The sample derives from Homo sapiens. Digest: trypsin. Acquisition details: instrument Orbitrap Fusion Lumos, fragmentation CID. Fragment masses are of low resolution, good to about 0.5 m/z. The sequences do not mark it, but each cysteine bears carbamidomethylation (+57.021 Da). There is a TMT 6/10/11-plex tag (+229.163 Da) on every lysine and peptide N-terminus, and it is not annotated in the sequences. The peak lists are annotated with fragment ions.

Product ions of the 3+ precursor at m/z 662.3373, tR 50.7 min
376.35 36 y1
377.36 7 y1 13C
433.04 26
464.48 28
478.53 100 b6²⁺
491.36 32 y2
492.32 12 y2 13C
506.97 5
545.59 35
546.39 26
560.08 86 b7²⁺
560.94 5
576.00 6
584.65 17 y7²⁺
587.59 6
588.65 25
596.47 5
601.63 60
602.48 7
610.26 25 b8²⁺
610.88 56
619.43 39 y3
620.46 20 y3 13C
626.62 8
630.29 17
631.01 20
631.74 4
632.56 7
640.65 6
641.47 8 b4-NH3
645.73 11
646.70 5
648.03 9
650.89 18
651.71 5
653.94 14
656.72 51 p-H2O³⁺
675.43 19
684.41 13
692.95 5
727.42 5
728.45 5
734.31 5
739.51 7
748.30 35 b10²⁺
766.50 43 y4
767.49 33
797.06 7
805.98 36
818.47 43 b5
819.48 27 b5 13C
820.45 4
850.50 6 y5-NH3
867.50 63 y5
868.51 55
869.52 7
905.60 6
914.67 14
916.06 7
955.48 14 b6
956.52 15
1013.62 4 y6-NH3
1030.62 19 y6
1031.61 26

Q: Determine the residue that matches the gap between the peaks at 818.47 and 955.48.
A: The gap amounts to 137.01; the matching residue is histidine (H) at residue mass 137.06.

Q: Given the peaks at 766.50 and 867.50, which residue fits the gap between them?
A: That is a gap of 101.00, so it matches threonine (T) (residue mass 101.05).

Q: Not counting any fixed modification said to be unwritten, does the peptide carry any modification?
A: No modifications to list.

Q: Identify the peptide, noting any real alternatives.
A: NSNICHYTFQDK (firm)

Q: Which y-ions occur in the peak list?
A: y1, y2, y3, y4, y5, y6 and y7.